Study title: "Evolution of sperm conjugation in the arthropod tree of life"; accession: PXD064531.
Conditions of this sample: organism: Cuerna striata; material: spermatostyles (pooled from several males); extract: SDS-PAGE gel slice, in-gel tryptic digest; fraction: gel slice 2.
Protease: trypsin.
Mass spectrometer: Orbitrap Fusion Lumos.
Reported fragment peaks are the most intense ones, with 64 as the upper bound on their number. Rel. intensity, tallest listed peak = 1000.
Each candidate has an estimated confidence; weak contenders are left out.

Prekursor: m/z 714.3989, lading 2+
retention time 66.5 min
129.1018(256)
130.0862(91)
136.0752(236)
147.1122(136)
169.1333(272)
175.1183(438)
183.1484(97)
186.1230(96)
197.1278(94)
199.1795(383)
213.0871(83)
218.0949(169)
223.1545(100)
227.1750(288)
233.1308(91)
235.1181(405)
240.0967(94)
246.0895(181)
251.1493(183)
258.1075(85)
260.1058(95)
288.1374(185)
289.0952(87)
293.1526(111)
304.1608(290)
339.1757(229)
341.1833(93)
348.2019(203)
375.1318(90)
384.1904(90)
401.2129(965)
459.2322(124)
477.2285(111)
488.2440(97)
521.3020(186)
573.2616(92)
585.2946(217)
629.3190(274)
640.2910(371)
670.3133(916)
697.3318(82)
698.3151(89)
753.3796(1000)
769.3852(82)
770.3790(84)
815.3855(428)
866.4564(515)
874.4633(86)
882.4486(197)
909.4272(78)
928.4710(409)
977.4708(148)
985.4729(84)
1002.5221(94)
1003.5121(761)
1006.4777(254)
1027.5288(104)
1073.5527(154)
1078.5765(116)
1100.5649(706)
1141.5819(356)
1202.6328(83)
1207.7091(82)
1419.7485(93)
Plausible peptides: {"IITPHLIYSEGGK": "99%"}
Modified residues: none
Calculated mass: 1426.7820 Da
Explained intensity: 35%
Bond coverage: 8 of 12
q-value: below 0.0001
Residues whose order the peaks leave open: S9-G12
Explained peaks: y1-H2O = 129.1018 | y1-NH3 = 130.0862 | Y immonium = 136.0752 | y1 = 147.1122 | y2-H2O = 186.1230 | a2 = 199.1795 | b2 = 227.1750 | int(PHL) = 348.2019 | y5 = 477.2285 | y6 = 640.2910 | y7 = 753.3796 | y8 = 866.4564 | y9 = 1003.5121 | y10 = 1100.5649